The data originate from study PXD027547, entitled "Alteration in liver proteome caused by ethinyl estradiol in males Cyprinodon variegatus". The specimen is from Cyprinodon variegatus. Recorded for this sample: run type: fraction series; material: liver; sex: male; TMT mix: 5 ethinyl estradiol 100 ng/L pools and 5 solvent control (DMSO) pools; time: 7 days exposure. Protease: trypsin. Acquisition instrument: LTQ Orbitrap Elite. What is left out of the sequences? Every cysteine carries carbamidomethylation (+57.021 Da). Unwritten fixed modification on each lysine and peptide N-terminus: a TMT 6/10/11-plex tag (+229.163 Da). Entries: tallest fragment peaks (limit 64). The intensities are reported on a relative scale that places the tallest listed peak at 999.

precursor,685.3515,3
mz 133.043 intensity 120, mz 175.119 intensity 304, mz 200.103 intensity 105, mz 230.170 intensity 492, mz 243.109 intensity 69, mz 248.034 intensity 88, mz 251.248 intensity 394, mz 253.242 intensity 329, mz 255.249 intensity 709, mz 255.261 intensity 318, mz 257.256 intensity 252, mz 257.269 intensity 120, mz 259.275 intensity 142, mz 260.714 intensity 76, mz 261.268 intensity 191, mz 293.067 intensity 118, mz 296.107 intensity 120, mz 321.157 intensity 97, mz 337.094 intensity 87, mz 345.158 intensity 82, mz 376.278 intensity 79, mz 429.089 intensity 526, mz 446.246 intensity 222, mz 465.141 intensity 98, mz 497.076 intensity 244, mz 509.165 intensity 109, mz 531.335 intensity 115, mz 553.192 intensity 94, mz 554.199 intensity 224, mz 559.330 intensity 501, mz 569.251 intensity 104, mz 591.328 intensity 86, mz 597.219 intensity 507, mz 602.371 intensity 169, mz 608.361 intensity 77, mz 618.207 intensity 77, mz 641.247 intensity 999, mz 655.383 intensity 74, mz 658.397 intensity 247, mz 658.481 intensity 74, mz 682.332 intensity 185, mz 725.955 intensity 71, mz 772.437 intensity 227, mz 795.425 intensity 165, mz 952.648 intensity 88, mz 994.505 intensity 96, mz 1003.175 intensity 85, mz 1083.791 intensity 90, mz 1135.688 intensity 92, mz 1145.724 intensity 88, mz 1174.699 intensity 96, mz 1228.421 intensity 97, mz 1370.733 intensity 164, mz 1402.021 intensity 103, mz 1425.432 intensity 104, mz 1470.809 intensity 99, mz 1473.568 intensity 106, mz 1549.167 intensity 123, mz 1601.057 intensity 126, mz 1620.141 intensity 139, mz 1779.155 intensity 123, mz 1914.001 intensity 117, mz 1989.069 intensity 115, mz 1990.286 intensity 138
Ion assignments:
| m/z | ion |
|---|---|
| 175.119 | y1 |
| 569.251 | y4 |
| 682.332 | y5 |
| 795.425 | y6 |
| 446.246 | b2 |
| 559.330 | b3 |
| 658.397 | b4 |
| 772.437 | b5 |
| 321.157 | y2-NH3 |
| 531.335 | a3 |
| 133.043 | Imm-C(cam) |
| 230.170 | whole tag |
Ranked matches:
  DTLVNQCAQILACYR	99%
Molecular formula: C84[13C]4H145N24[15N]O27S2 | Theoretical neutral mass: 2053.0288 Da | Explained intensity: 24% | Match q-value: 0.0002 | Measured neutral mass: 2053.033 Da | Stretches of unproven order: D1-T2, Q6-Q9, A12-Y14